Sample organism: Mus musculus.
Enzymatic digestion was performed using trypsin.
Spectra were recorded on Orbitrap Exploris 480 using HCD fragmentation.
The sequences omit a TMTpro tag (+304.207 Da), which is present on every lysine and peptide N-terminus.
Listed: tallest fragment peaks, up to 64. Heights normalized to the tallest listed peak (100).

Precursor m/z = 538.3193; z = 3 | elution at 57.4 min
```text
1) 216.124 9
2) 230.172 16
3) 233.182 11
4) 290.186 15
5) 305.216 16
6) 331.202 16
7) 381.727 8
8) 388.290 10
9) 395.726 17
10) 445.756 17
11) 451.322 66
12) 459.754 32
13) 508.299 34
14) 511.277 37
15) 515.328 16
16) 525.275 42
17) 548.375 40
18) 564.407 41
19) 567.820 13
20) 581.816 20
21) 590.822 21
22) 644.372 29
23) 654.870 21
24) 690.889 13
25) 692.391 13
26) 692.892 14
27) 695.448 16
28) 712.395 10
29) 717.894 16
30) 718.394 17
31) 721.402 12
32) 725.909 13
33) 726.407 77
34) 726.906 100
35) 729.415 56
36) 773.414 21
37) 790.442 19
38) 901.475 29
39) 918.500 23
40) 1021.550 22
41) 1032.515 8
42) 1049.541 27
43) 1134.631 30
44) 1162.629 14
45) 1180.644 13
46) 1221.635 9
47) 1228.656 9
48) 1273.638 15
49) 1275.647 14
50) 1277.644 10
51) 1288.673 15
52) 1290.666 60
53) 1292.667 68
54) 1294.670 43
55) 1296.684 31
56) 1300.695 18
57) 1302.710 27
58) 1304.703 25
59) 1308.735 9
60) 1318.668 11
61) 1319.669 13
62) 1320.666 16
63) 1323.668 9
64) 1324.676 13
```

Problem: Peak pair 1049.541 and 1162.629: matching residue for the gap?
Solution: Between the peaks lies a gap of 113.088, matching leucine or isoleucine (L/I), for which the residue mass is 113.084.

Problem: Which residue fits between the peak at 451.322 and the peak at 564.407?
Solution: The residue mass of leucine or isoleucine (L/I) is 113.084, which matches the gap of 113.085.

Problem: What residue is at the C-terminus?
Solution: Residue: lysine (K).

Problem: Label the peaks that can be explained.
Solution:
ion	m/z
y1 +K	451.322
y2 +L	564.407
y3 +M	695.448
b3 2+ +RAE	331.202
b4 +E	790.442
b4 2+	395.726
b5 +Q	918.500
b5 2+	459.754
b6 +M	1049.541
b6 2+	525.275
b7 +L	1162.629
b7 2+	581.816
y7-H2O	1134.631
b2-NH3	515.328
b3-NH3	644.372
b4-NH3	773.414
b5-NH3	901.475
b6-NH3	1032.515
a6	1021.550
cleaved tag	305.216

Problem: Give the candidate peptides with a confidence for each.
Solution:
1. RAEEQMLK [confident]